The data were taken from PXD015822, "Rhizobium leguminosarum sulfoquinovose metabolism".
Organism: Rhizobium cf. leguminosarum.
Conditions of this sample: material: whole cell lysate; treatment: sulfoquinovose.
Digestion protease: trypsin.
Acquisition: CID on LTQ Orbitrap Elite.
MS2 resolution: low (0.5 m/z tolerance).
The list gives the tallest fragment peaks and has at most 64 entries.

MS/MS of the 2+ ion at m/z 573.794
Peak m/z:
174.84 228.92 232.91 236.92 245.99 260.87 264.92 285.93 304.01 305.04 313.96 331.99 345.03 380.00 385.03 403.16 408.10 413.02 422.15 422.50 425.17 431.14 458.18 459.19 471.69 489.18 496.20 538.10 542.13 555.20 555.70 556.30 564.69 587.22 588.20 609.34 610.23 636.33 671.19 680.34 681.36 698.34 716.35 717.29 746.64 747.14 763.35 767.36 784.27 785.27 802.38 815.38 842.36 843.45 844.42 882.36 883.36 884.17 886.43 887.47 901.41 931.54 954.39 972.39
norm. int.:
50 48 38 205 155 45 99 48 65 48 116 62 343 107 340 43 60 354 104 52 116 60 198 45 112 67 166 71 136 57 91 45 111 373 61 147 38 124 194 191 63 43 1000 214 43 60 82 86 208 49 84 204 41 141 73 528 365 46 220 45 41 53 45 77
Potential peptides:
  EMAVEEIVAR 99%
Chemical formula: C48H83N13O17S | Intensity explained: 55% | Backbone bonds with an ion: 8 of 9 | Observed mass: 1145.573 Da
Labelled peaks:
| m/z | ion |
|---|---|
| 232.91 | a2 |
| 245.99 | y2 |
| 260.87 | b2 |
| 304.01 | a3 |
| 313.96 | b3-H2O |
| 331.99 | b3 |
| 345.03 | y3 |
| 403.16 | a4 |
| 408.10 | y7++ |
| 413.02 | b4-H2O |
| 431.14 | b4 |
| 458.18 | y4 |
| 459.19 | y4 isotope |
| 542.13 | b5-H2O |
| 564.69 | precursor-H2O++ |
| 587.22 | y5 |
| 588.20 | y5 isotope |
| 671.19 | b6-H2O |
| 698.34 | y6-H2O |
| 716.35 | y6 |
| 717.29 | y6 isotope |
| 784.27 | b7-H2O |
| 785.27 | b7-H2O isotope |
| 802.38 | b7 |
| 815.38 | y7 |
| 886.43 | y8 |
| 887.47 | y8 isotope |
| 901.41 | b8 |
| 954.39 | b9-H2O |
| 972.39 | b9 |